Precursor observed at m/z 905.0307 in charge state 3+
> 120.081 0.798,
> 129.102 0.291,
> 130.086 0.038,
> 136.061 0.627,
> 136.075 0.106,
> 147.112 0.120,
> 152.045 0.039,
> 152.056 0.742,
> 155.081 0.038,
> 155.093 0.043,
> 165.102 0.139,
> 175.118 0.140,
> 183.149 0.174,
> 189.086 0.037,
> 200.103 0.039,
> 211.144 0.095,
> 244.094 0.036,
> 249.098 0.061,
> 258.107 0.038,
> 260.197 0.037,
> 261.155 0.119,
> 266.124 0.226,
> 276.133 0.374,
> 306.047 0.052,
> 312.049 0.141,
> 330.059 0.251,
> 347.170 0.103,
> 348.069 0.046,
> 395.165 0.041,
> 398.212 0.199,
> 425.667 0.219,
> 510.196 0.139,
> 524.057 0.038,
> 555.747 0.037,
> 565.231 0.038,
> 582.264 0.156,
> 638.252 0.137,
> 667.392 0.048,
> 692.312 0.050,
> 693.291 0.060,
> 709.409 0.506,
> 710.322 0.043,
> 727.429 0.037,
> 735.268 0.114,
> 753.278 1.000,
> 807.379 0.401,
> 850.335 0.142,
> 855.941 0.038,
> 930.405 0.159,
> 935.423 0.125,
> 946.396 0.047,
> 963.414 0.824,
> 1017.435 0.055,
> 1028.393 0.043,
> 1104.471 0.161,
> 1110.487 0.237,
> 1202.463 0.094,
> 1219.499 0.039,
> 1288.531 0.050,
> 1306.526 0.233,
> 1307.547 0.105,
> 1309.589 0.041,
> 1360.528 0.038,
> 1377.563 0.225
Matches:
#1 HQEDQDPIFQASDSSGYQS(ph)DHNK, 99%
Mods: phosphorylation on S19 | Chemical formula: C109H158N33O47P | Monoisotopic mass: 2712.0725 Da | Intensity explained: 66% | Taxon: Mus musculus | Measured neutral mass: 2712.070 Da | Residues whose order the peaks leave open: Q10-A11, S12-D13, G16-Q18, S19-D20
Fragment assignments: 753.278 b_6+; 963.414 b_8+; 120.081 F immonium; 276.133 internal FQ; 129.102 y_1-H2O+; 1110.487 b_9+; 1306.526 y_12-H3PO4+; 266.124 b_2+; 1377.563 y_13-H3PO4+; 425.667 b_7++; 398.212 y_3+; 183.149 internal PI-CO; 1104.471 y_10-H3PO4+; 930.405 y_8-H3PO4+; 582.264 y_5-H3PO4+; 850.335 b_7+; 510.196 b_4+; 638.252 b_5+; 935.423 a_8+; 147.112 y_1+; 261.155 y_2+; 735.268 b_6-H2O+; 136.075 Y immonium; 347.170 internal FQA; 211.144 internal PI; 1202.463 y_10+; 249.098 b_2-NH3+; 1017.435 b_18++; 1288.531 y_22++; 946.396 b_8-NH3+; 710.322 y_6-H3PO4+; 1028.393 y_8+; 1309.589 b_11+; 395.165 b_3+; 200.103 internal QA; 1219.499 y_11-H3PO4+; 130.086 y_1-NH3+; 258.107 internal QE; 555.747 b_9++; 244.094 internal DQ

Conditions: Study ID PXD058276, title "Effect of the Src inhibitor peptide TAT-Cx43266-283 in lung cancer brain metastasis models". The sample derives from Mus musculus. The sample: extract: phosphopeptides (titanium dioxide enrichment). Enzyme used for proteolysis: trypsin. The instrument in this experiment was Q Exactive.